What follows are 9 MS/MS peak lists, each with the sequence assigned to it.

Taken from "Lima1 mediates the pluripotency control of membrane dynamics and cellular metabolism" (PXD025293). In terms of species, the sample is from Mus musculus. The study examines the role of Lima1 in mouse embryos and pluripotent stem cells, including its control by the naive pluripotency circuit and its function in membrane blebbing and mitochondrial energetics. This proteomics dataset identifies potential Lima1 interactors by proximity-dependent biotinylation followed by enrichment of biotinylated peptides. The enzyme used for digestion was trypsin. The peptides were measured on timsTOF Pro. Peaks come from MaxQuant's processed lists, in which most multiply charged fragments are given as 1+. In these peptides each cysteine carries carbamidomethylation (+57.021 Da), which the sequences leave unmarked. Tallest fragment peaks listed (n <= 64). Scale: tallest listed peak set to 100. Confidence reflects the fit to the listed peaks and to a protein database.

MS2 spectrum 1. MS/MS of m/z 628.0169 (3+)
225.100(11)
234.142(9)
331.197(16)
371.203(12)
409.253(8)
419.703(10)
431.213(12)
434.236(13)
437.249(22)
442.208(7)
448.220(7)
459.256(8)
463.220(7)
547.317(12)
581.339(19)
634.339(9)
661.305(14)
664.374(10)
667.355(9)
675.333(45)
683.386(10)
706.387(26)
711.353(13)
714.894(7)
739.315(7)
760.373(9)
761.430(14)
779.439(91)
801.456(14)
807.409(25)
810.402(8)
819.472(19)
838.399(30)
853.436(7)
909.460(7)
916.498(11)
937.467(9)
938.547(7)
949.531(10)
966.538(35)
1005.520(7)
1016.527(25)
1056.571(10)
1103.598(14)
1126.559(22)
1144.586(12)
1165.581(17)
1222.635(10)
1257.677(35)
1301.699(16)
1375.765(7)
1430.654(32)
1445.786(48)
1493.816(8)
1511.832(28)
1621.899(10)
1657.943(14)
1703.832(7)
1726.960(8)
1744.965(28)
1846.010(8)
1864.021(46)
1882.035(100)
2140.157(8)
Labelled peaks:
| m/z | ion |
|---|---|
| 1882.035 | p |
| 779.439 | y_7 |
| 1445.786 | y_13 |
| 966.538 | b_9 |
| 1744.965 | y_16 |
| 1511.832 | b_14 |
| 706.387 | b_7 |
| 437.249 | b_4 |
| 581.339 | y_5 |
| 819.472 | b_8 |
| 1301.699 | b_12 |
| 1103.598 | b_10 |
| 801.456 | b_8-18 |
| 761.430 | y_7-18 |
| 1657.943 | y_15 |
| 371.203 | y_3 |
| 225.100 | b_2 |
| 916.498 | y_8 |
| 664.374 | y_6-18 |
| 234.142 | y_2 |
| 667.355 | PTALFH internal |
| 1493.816 | b_14-18 |
| 1726.960 | y_16-18 |
| 409.253 | a_4 |
| 938.547 | a_9 |
Candidate: HSVLPTALFHPTPIHSK (almost certain)
Calculated mass: 1881.0261 Da; Protein: RNA polymerase II subunit A C-terminal domain phosphatase (Ctdp1, Q7TSG2); Measured neutral mass: 1881.029 Da

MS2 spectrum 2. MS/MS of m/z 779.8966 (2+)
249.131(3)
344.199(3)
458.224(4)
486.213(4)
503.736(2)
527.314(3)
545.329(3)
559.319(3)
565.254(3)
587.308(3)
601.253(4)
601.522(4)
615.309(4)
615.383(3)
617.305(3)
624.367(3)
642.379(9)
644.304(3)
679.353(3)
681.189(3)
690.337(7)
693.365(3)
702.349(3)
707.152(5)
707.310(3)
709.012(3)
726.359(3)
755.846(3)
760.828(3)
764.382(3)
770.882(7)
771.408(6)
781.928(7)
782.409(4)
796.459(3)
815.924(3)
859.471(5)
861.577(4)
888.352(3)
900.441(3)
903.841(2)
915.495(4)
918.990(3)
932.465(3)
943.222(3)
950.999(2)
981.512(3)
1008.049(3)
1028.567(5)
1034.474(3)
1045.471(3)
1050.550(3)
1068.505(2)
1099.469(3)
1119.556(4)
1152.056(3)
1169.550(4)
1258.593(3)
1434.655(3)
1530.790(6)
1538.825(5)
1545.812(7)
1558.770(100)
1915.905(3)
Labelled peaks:
| m/z | ion |
|---|---|
| 642.379 | y_6 |
| 915.495 | y_8 |
| 458.224 | b_4 |
| 624.367 | y_6-18 |
| 644.304 | b_5 |
| 527.314 | y_5-18 |
| 545.329 | y_5 |
Candidate: NTLEWCLPVIDAK (highly likely)
Calculated mass: 1557.7861 Da; Protein: Coatomer subunit delta (Arcn1, Q5XJY5); Measured neutral mass: 1557.779 Da

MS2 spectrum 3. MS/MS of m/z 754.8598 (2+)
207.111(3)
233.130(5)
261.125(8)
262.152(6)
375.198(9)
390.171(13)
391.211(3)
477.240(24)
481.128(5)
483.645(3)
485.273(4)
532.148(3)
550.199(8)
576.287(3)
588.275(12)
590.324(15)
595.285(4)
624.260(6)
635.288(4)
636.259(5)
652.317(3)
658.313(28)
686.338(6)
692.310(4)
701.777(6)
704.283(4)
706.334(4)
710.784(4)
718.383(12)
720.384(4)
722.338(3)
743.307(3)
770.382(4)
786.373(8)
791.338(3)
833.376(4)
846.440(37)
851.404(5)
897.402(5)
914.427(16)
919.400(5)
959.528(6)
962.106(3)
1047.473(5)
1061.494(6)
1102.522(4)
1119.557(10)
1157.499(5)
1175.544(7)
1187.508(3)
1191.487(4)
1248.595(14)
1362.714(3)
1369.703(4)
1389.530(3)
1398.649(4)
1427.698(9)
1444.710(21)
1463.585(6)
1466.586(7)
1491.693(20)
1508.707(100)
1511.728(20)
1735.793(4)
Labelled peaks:
| m/z | ion |
|---|---|
| 1508.707 | p |
| 846.440 | y_7 |
| 477.240 | y_4 |
| 590.324 | y_5 |
| 1248.595 | y_10 |
| 390.171 | b_3 |
| 718.383 | y_6 |
| 1119.557 | y_9 |
| 550.199 | b_4 |
| 261.125 | b_2 |
| 959.528 | y_8 |
| 262.152 | y_2 |
| 233.130 | a_2 |
| 919.400 | b_7 |
| 1102.522 | y_9-17 |
| 791.338 | b_6 |
Candidate: M(ox)IECIQQLSQSR (almost certain)
Calculated mass: 1507.7123 Da; Protein: Deoxynucleoside triphosphate triphosphohydrolase SAMHD1 (Samhd1, Q60710); Measured neutral mass: 1507.705 Da

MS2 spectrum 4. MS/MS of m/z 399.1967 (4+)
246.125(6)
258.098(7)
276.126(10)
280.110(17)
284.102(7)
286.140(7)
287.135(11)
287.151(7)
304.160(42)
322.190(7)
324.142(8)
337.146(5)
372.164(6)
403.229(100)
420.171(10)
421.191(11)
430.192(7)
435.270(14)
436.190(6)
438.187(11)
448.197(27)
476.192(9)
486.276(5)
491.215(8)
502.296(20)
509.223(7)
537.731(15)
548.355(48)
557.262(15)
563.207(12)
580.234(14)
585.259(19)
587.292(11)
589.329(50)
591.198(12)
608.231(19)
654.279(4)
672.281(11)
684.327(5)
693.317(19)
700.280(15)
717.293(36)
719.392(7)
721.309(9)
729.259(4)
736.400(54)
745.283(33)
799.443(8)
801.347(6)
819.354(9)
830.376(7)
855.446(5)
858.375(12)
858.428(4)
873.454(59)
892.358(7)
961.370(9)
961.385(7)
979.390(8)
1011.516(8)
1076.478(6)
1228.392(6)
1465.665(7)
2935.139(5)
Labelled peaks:
| m/z | ion |
|---|---|
| 403.229 | y_3 |
| 873.454 | y_7 |
| 736.400 | y_6 |
| 589.329 | y_5 |
| 304.160 | y_2 |
| 448.197 | FYH internal |
| 502.296 | y_4 |
| 585.259 | FYHH internal |
| 693.317 | a_5 |
| 608.231 | CFYH internal |
| 537.731 | b_8-18^2+ |
| 858.375 | b_6 |
| 421.191 | b_3 |
| 438.187 | YHH internal |
| 587.292 | y_9^2+ |
| 287.135 | y_2-17 |
| 721.309 | b_5 |
| 509.223 | HHFS internal |
| 830.376 | a_6 |
| 372.164 | HFS internal |
| 246.125 | a_2 |
| 855.446 | y_7-18 |
Candidate: ICFYHHFSVVER (almost certain)
Calculated mass: 1592.7558 Da; Protein: AP-3 complex subunit delta-1 (Ap3d1, O54774); Measured neutral mass: 1592.758 Da

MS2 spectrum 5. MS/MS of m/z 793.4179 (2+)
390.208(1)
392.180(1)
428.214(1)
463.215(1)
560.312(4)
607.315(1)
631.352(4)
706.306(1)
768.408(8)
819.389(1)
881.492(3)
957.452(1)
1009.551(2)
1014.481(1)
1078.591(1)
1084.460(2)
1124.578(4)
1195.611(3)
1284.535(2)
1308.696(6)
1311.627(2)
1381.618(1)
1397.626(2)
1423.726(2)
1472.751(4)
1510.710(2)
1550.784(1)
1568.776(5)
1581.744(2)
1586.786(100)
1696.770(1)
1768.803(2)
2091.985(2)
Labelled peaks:
| m/z | ion |
|---|---|
| 1472.751 | y_12 |
| 607.315 | b_5 |
| 1078.591 | y_9 |
Candidate: LHEQVLDFGLTWK (highly likely)
Calculated mass: 1584.8300 Da; Protein: Activating signal cointegrator 1 complex subunit 3 (Ascc3, E9PZJ8); Measured neutral mass: 1584.821 Da

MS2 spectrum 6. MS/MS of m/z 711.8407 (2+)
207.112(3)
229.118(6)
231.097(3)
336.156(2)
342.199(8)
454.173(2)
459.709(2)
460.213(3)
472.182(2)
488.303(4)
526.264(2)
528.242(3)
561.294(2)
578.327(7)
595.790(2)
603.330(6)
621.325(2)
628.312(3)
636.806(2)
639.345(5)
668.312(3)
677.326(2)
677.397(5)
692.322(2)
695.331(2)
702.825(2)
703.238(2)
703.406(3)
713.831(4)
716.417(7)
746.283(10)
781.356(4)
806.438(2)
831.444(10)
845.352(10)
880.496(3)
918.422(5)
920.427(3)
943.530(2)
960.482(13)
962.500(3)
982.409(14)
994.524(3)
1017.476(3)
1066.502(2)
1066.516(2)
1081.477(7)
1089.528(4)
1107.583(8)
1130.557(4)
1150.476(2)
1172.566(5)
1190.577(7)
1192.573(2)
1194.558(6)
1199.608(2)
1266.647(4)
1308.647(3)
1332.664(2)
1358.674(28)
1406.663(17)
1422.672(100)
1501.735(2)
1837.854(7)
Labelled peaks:
| m/z | ion |
|---|---|
| 1422.672 | p |
| 982.409 | y_7 |
| 746.283 | y_5 |
| 845.352 | y_6 |
| 342.199 | b_3 |
| 578.327 | b_5 |
| 1081.477 | y_8 |
| 229.118 | b_2 |
| 1194.558 | y_9 |
| 677.397 | b_6 |
| 1130.557 | y_9-64 |
| 781.356 | y_6-64 |
| 1017.476 | y_8-64 |
| 454.173 | y_3 |
| 806.438 | b_7 |
Candidate: DLLVHVEYCM(ox)K (almost certain)
Calculated mass: 1421.6683 Da; Protein: Centrosomal protein of 55 kDa (Cep55, Q8BT07); Measured neutral mass: 1421.667 Da

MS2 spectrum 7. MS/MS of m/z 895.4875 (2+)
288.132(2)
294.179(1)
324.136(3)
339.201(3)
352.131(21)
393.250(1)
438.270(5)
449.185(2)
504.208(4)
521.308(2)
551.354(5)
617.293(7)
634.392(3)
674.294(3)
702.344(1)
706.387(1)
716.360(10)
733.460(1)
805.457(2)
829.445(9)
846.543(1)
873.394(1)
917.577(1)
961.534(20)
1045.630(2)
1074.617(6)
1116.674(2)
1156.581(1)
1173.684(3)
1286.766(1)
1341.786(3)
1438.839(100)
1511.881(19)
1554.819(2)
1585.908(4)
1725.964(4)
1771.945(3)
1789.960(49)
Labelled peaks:
| m/z | ion |
|---|---|
| 1438.839 | y_14 |
| 1789.960 | p |
| 352.131 | b_3 |
| 1585.908 | y_15 |
| 674.294 | b_7 |
| 324.136 | a_3 |
| 1341.786 | y_13 |
| 634.392 | y_5 |
| 521.308 | y_4 |
| 449.185 | b_4 |
| 1116.674 | y_10 |
| 1045.630 | y_9 |
| 288.132 | b_3-64 |
| 1156.581 | b_12 |
| 733.460 | y_6 |
| 873.394 | b_9 |
| 917.577 | y_8 |
| 294.179 | y_2 |
| 393.250 | y_3 |
| 846.543 | y_7 |
Candidate: M(ox)GFPPGAAQALVLQVFK (almost certain)
Calculated mass: 1788.9597 Da; Protein: NudC domain-containing protein 3 (Nudcd3, Q8R1N4); Measured neutral mass: 1788.960 Da

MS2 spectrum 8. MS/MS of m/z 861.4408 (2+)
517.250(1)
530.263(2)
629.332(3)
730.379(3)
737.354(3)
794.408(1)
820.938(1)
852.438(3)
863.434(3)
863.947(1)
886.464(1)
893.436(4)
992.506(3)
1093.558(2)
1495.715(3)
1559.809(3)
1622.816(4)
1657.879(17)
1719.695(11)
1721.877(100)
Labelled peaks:
| m/z | ion |
|---|---|
| 1721.877 | p |
| 1622.816 | y_16 |
| 893.436 | y_9 |
| 730.379 | b_7 |
| 992.506 | y_10 |
| 737.354 | y_7 |
| 852.438 | p-18^2+ |
| 629.332 | b_6 |
| 1093.558 | y_11 |
| 886.464 | b_9 |
Candidate: VPTM(ox)ALTVGVGTVM(ox)DAK (highly likely)
Calculated mass: 1720.8739 Da; Protein: Glucosamine-6-phosphate deaminase 1 (Gnpda1, O88958); Measured neutral mass: 1720.867 Da

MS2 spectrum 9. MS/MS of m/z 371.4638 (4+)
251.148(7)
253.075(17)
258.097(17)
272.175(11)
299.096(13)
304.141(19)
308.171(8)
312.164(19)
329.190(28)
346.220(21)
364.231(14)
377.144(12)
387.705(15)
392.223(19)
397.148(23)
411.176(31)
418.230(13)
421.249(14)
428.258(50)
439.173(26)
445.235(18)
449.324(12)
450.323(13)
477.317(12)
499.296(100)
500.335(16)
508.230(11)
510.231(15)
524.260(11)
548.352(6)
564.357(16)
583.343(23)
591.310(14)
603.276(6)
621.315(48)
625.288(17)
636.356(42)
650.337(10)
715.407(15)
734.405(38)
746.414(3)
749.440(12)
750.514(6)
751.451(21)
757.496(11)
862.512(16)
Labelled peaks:
| m/z | ion |
|---|---|
| 499.296 | y_5 |
| 428.258 | y_4 |
| 621.315 | b_5 |
| 636.356 | y_6 |
| 734.405 | b_6 |
| 411.176 | CHL internal |
| 329.190 | y_3 |
| 312.164 | y_3-17 |
| 862.512 | y_8 |
| 364.231 | HLI internal |
| 749.440 | y_7 |
| 477.317 | HLII internal |
| 524.260 | CHLI internal |
| 272.175 | y_2 |
| 508.230 | b_4 |
| 308.171 | HAV internal |
| 251.148 | HL internal |
Candidate: LPCHLIIHAVGPR (almost certain)
Calculated mass: 1481.8289 Da; Protein: Protein mono-ADP-ribosyltransferase PARP9 (Parp9, Q8CAS9); Measured neutral mass: 1481.826 Da